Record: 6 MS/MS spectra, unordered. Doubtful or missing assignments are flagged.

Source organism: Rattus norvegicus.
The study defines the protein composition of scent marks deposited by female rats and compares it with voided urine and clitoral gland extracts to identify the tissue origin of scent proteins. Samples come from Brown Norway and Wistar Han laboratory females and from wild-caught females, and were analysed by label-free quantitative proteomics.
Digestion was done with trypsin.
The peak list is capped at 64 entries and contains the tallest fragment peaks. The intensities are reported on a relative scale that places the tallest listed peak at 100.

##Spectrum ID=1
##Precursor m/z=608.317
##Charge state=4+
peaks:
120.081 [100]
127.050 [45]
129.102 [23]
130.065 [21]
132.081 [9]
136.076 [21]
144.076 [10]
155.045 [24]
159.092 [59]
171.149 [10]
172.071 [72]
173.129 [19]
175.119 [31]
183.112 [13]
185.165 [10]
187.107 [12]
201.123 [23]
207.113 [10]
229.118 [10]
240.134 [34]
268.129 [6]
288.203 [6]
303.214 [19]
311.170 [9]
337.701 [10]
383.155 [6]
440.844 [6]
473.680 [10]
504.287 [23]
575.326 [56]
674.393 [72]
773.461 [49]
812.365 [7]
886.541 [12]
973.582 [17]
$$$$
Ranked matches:
- GNLDVDKLN(-nh3)GDWFSIVVASNKR - 0.35
- GN(-nh3)LDVDKLNGDWFSIVVASNKR - 0.20
- something unlisted - 0.45
Same sequence; the site is what is uncertain.
Ions assigned (top candidate): 120.081 = immonium F, 172.071 = b2, 674.393 = y6, 159.092 = immonium W, 575.326 = y5, 773.461 = y7, 175.119 = y1, 155.045 = b2-NH3, 504.287 = y4, 201.123 = internal SI, 303.214 = y2, 173.129 = internal SI-CO, 973.582 = y9, 183.112 = internal SI-H2O, 886.541 = y8, 229.118 = internal LD, 337.701 = y6++, 144.076 = a2, 268.129 = b3-NH3, 383.155 = b4-NH3

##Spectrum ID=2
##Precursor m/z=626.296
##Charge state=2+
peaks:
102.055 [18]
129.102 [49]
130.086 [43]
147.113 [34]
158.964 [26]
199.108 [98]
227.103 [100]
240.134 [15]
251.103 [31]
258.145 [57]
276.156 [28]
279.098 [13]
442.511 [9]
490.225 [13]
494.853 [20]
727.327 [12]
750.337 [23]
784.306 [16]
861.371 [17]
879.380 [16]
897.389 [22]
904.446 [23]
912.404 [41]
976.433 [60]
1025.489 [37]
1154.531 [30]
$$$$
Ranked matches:
- PEINASNLDEK with a sodium ion in place of a proton (+21.982 Da); the site is not settled - 0.90
Species: Rattus norvegicus
Ions assigned: 227.103 = b2, 199.108 = a2, 976.433 = b9, 258.145 = y2-H2O, 129.102 = y1-H2O, 130.086 = y1-NH3, 912.404 = y8, 1025.489 = y9, 147.113 = y1, 251.103 = internal LD(na), 1154.531 = y10, 276.156 = y2, 102.055 = immonium E, 727.327 = y6

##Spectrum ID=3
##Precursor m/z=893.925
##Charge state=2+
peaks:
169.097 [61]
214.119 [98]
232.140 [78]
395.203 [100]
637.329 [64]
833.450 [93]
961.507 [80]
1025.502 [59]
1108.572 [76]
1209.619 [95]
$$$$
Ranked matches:
- VNNGETFQLM(ox)ELYGR - 0.90
Modified residues: oxidation on M10 | Matched intensity: 92% | Cleavages seen: 5 of 14 | Species: Rattus norvegicus | Order taken from the database: V1-N2, N3-F7, Q8-M10, E11-L12, G14-R15
Ions assigned: 395.203 = y3, 214.119 = b2, 1209.619 = y10-CH4SO, 833.450 = y7-CH4SO, 961.507 = y8-CH4SO, 232.140 = y2, 1108.572 = y9-CH4SO, 637.329 = y5, 1025.502 = y8

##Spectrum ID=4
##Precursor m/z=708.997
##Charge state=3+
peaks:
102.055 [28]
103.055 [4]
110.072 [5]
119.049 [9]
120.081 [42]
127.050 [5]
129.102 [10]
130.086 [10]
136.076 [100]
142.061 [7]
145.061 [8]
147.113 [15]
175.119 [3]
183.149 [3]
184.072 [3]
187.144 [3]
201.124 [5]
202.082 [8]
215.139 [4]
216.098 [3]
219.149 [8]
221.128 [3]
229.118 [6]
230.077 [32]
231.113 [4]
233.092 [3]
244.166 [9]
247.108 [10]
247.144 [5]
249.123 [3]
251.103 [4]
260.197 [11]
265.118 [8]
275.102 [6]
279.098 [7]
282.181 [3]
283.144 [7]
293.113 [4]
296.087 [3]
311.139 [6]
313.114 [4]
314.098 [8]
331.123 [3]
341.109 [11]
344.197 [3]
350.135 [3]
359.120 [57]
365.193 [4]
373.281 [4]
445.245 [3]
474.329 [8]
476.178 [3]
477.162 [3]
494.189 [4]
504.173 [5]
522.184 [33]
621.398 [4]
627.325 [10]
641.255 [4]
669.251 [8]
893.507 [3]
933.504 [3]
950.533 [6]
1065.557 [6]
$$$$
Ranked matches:
- (cam)-DGEYFVEYDGGNTFTILK - 0.70
- something unlisted - 0.30
Ions assigned: 136.076 = immonium Y, 359.120 = b3, 120.081 = immonium F, 522.184 = b4, 230.077 = b2, 102.055 = immonium E, 147.113 = y1, 260.197 = y2, 341.109 = b3-H2O, 129.102 = y1-H2O, 130.086 = y1-NH3, 202.082 = a2, 145.061 = a1, 265.118 = internal EY-CO, 474.329 = y4, 219.149 = internal FV-CO, 669.251 = b5, 283.144 = internal YF-CO, 279.098 = internal YD, 1065.557 = y10, 950.533 = y9, 311.139 = internal YF, 229.118 = internal VE, 275.102 = internal EY-H2O, 247.144 = internal FV, 504.173 = b4-H2O, 201.124 = internal VE-CO, 293.113 = internal EY, 621.398 = y5, 373.281 = y3, 494.189 = a4, 251.103 = internal YD-CO, 215.139 = internal TI, 231.113 = internal TF-H2O, 641.255 = a5, 249.123 = internal TF, 221.128 = internal TF-CO, 331.123 = a3, 350.135 = internal GEY, 216.098 = internal NT, 893.507 = y8, 187.144 = y3++, 933.504 = y9-NH3

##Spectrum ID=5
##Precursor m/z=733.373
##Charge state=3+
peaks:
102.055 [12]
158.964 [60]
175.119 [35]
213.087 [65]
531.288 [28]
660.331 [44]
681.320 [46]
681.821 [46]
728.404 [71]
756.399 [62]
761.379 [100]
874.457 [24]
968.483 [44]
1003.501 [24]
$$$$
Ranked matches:
- STSRPQVPDLNELTEEQVR - 0.90
Modified residues: none | Matched intensity: 77% | Cleavages seen: 8 of 18 | Species: Rattus norvegicus | Order taken from the database: S1-V7, P8-D9, L10-N11, E16-V18
Ions assigned: 761.379 = y6, 728.404 = a7, 213.087 = internal PD, 756.399 = b7, 968.483 = b9, 660.331 = y5, 175.119 = y1, 531.288 = y4, 874.457 = y7, 1003.501 = y8, 102.055 = immonium E

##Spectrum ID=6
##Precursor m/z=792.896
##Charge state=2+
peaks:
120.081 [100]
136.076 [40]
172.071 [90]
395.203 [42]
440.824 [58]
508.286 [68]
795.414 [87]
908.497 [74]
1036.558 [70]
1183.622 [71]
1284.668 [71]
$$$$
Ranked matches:
- NGETFQLM(cam)VLYGR - 0.75
- something unlisted - 0.25
Ions assigned: 120.081 = immonium F, 172.071 = b2, 795.414 = y6, 908.497 = y7, 1183.622 = y9, 1284.668 = y10, 1036.558 = y8, 508.286 = y4, 395.203 = y3, 136.076 = immonium Y